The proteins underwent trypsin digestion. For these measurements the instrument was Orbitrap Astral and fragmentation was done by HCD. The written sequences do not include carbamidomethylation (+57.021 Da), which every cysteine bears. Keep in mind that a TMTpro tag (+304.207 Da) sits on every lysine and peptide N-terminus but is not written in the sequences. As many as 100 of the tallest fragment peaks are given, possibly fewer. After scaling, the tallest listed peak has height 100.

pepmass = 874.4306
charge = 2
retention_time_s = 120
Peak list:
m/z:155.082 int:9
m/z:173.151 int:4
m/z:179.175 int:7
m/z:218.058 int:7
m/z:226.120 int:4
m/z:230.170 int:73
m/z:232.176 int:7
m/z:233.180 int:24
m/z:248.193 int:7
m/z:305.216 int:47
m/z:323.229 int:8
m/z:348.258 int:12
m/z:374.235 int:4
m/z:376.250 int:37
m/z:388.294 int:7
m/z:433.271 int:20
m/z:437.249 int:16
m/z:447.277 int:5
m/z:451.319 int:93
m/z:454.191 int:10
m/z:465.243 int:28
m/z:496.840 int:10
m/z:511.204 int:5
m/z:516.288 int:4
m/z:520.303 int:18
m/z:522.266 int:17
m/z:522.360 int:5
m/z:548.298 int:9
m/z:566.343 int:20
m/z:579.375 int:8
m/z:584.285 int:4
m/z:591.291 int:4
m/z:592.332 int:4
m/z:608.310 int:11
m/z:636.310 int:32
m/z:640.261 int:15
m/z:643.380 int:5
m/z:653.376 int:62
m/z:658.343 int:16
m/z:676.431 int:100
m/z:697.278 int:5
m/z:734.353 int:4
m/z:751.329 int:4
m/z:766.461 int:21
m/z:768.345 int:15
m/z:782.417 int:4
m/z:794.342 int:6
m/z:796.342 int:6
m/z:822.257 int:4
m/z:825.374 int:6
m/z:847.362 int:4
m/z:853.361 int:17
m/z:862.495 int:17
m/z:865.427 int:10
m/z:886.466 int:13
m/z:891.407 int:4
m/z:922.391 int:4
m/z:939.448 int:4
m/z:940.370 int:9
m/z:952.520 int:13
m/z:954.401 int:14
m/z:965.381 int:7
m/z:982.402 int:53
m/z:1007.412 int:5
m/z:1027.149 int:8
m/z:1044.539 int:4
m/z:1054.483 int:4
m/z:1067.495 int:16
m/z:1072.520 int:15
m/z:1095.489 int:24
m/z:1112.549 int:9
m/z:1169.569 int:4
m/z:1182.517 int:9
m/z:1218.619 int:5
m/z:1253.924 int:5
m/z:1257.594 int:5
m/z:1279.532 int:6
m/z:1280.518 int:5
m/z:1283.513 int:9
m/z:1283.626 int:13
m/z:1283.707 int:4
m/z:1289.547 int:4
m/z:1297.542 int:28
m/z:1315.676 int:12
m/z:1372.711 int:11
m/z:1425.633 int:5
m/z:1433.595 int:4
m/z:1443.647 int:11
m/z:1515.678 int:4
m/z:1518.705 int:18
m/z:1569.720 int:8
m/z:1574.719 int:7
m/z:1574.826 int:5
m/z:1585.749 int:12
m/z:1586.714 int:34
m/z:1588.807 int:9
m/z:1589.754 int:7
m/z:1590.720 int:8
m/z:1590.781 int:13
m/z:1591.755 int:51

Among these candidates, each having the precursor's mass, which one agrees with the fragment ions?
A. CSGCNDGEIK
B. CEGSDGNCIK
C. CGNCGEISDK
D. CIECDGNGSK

Choose C, CGNCGEISDK.

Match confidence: confident
Peak annotations:
305.216 → cleaved tag
437.249 → a1
451.319 → y1
465.243 → b1
522.266 → b2
566.343 → y2
608.310 → a3
636.310 → b3
653.376 → y3
766.461 → y4
768.345 → a4
796.342 → b4
853.361 → b5
865.427 → precursor-H2O 2+
952.520 → y6
954.401 → a6
965.381 → b6-NH3
982.402 → b6
1067.495 → a7
1095.489 → b7
1112.549 → y7
1182.517 → b8
1279.532 → b9-H2O
1280.518 → b9-NH3
1283.626 → y9
1297.542 → b9